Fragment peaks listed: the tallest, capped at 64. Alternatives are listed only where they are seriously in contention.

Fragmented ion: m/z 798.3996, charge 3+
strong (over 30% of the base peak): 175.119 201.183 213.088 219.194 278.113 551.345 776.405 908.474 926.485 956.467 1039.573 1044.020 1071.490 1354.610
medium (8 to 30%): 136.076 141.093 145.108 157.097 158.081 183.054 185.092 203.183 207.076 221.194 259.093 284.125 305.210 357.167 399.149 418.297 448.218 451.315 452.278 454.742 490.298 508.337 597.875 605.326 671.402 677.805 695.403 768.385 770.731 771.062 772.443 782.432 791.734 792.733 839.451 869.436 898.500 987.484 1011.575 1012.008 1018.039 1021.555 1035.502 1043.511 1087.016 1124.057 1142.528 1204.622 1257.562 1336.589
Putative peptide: [+304.2054]-FVSGSGSLPDADSTYDTITR [very high]
Elemental formula: C96[13C]7H161N26[15N]O38
Cleavages seen: 16 of 19
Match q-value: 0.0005
Protein: NAD-dependent epimerase/dehydratase domain-containing protein (PTTT1_LOCUS55509, A0A8J9XAW4)
Observed mass: 2392.177 Da
Order not shown by the fragments: S3-G4, T17-T19
Peak labels: y1 = 175.119; y4 = 490.298; y5 = 605.326; y6 = 768.385; y7 = 869.436; y8 = 956.467; y9 = 1071.490; y10 = 1142.528; y11 = 1257.562; y12 = 1354.610; y12^2 = 677.805; b1 = 452.278; b2 = 551.345; b4 = 695.403; b5 = 782.432; b6 = 839.451; b7 = 926.485; b8 = 1039.573; y12-H2O = 1336.589; b7-H2O = 908.474; b8-H2O = 1021.555; a8 = 1011.575; precursor-NH3^3 = 792.733; int. PD-CO = 185.092; int. PD = 213.088; int. PDA = 284.125; int. PDAD = 399.149; Imm-Y = 136.076; cleaved tag = 305.210

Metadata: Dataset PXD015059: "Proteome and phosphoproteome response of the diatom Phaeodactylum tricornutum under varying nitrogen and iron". Organism of origin: Phaeodactylum tricornutum. Recorded for this sample: material: cells. Proteins were proteolysed with trypsin. Run on LTQ Orbitrap Velos.